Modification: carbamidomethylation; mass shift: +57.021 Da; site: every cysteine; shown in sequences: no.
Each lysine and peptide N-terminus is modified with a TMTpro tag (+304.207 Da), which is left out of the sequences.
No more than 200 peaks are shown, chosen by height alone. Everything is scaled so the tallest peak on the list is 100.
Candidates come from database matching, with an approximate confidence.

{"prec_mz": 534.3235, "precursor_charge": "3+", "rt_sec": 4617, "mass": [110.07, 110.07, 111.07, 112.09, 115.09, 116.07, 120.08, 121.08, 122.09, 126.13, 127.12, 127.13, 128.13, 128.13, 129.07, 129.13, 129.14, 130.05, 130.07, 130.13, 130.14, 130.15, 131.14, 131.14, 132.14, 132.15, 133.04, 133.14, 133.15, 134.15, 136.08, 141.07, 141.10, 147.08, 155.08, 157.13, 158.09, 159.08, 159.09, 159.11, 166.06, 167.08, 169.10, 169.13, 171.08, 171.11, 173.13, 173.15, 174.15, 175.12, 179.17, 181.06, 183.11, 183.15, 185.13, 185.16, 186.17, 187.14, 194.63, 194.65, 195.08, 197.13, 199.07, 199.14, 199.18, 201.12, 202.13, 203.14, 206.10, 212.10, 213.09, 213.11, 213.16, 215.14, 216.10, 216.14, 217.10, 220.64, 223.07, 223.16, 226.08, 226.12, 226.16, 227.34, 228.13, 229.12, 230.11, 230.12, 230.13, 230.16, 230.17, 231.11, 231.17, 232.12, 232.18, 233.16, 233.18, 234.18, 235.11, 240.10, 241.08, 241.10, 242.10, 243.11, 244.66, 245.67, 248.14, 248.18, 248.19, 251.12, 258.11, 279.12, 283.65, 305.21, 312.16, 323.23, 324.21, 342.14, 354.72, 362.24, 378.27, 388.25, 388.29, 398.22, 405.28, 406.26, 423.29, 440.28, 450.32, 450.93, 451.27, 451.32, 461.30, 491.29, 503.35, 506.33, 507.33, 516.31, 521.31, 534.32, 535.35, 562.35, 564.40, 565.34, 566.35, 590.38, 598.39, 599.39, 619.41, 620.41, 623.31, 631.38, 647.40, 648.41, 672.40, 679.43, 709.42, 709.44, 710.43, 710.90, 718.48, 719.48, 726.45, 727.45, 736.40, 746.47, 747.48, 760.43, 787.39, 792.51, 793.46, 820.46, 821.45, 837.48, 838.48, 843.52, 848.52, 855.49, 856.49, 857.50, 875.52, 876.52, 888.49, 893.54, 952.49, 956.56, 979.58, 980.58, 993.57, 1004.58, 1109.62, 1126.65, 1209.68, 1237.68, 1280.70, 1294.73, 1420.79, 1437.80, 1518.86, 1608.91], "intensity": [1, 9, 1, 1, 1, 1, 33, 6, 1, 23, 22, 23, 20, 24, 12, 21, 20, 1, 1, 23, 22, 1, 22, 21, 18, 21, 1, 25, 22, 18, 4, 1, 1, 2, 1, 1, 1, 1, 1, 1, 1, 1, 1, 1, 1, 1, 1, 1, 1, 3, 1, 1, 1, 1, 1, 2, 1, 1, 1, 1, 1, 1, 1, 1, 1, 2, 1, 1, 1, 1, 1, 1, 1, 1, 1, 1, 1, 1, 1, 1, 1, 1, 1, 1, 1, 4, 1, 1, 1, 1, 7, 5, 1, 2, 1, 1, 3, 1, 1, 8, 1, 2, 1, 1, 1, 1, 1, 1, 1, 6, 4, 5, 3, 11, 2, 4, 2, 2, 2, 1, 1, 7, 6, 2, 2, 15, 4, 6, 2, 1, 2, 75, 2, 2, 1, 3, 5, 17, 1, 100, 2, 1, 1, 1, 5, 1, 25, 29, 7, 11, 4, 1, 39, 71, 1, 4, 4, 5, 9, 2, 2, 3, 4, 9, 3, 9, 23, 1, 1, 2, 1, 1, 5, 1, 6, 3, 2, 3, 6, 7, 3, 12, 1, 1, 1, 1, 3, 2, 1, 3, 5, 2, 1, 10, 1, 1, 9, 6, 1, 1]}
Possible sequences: {"TQLVEQFK": 0.99}
Mods: only the fixed ones
Formula: C61[13C]14H123N13[15N]4O20
Bonds covered: 6 of 7
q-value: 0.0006
Organism: Rattus norvegicus
Order not shown by the fragments: Q2-L3
Identified fragments:
451.32 → y1
226.16 → y1^2+
598.39 → y2
726.45 → y3
855.49 → y4
406.26 → b1
647.40 → b3
746.47 → b4
875.52 → b5
709.42 → y3-NH3
837.48 → y4-H2O
516.31 → b2-H2O
378.27 → a1
506.33 → a2
619.41 → a3
718.48 → a4
534.32 → p^3+
120.08 → immonium F
305.21 → intact tag
126.13 → reporter
127.12 → reporter
127.13 → reporter
128.13 → reporter
128.13 → reporter
129.13 → reporter
129.14 → reporter
130.13 → reporter
130.14 → reporter
130.15 → reporter
131.14 → reporter
131.14 → reporter
132.14 → reporter
132.15 → reporter
133.14 → reporter
133.15 → reporter
134.15 → reporter
121.08 → immonium F 13C
122.09 → immonium F 13C2

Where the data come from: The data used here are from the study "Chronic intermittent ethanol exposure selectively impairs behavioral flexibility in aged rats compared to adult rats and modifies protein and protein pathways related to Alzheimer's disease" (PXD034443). Species sampled: Rattus norvegicus. Recorded for this sample: material: hippocampus; time: young adult (8 weeks old at start); tmt mix: ethanol gavage and water gavage rats; fraction: 8. Digestion protease: trypsin. The mass spectrometer was Q Exactive HF.